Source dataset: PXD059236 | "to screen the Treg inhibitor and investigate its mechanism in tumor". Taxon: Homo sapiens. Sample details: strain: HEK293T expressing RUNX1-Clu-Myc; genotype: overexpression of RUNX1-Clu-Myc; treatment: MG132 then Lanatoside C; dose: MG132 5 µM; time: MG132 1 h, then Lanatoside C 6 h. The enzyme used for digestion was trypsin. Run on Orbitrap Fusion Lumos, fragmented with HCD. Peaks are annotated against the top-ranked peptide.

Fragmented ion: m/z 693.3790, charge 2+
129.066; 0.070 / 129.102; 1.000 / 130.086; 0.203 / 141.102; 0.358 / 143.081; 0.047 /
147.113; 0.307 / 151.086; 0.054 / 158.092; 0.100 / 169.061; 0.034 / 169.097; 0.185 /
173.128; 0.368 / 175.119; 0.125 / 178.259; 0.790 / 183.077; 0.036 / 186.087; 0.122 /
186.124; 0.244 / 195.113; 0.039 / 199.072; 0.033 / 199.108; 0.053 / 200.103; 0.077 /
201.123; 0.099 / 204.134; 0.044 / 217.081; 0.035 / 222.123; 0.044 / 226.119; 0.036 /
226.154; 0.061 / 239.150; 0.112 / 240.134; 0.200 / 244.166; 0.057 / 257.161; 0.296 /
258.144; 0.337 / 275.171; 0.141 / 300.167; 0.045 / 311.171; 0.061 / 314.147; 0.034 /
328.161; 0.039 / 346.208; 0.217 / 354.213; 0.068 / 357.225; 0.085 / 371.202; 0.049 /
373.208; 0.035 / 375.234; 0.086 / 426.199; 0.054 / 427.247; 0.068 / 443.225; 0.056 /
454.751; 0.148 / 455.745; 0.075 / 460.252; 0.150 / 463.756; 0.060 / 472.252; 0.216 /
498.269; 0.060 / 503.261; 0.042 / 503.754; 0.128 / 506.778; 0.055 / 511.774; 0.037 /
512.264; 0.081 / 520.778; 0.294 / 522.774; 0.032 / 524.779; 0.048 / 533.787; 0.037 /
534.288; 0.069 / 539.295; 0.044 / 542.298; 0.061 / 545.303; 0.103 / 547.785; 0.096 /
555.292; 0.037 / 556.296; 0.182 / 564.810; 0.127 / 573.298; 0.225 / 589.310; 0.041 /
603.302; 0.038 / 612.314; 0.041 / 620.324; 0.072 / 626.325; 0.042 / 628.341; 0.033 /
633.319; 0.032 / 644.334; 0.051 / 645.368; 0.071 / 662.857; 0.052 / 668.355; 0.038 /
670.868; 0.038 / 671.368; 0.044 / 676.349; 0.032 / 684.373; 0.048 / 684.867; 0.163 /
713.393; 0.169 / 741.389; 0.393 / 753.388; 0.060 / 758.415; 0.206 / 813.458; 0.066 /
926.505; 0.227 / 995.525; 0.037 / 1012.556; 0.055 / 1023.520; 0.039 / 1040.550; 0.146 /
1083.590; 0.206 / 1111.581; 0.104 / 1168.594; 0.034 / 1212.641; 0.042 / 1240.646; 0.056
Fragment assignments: y1-H2O at 129.102; y1-NH3 at 130.086; PA-CO internal at 141.102; y1 at 147.113; NA-CO internal at 158.092; PA internal at 169.097; a2 at 173.128; NA internal at 186.087; DT-H2O internal at 199.072; TP internal at 199.108; AQ internal at 200.103; b2 at 201.123; DT internal at 217.081; y2-H2O at 257.161; y2-NH3 at 258.144; y2 at 275.171; K(+57.02)N internal at 300.167; NAQ internal at 314.147; y3 at 346.208; PAK(+57.02) internal at 354.213; b3 at 357.225; b7(2+) at 371.202; y4-NH3 at 443.225; b8-H2O(2+) at 454.751; y4 at 460.252; b8(2+) at 463.756; b4 at 472.252; b9-H2O(2+) at 511.774; b9-NH3(2+) at 512.264; b9(2+) at 520.778; PAK(+57.02)NA internal at 539.295; a5 at 545.303; b10-NH3(2+) at 547.785; b5-H2O at 555.292; b10(2+) at 556.296; b5 at 573.298; b11(2+) at 620.324; y5-NH3 at 628.341; y5 at 645.368; prec-H2O(2+) at 684.373; prec-NH3(2+) at 684.867; a7 at 713.393; b7 at 741.389; y7 at 813.458; b8 at 926.505; a9 at 1012.556; b9-NH3 at 1023.520; b9 at 1040.550; a10 at 1083.590; b10 at 1111.581
Rank 1: SIRDTPAK(+57.02)NAQK [strong, 90%]
Mass error: +0.8 ppm | Intensity explained: 66% | Cleavages seen: 9 of 11 | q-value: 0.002